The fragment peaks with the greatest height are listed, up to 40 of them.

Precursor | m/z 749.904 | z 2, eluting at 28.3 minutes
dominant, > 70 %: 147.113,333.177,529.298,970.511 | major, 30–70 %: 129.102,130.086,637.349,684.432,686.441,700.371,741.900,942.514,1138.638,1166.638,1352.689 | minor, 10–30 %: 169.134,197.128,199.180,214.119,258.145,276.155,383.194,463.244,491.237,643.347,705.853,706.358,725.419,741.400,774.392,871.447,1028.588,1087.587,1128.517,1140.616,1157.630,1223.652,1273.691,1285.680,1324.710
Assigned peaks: none made
Sequence: unassigned

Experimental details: The sample: organism: Metallosphaera javensis; material: whole cells; treatment: none (host monoculture). enzyme=trypsin. Acquisition details: instrument Orbitrap Exploris 480, fragmentation HCD.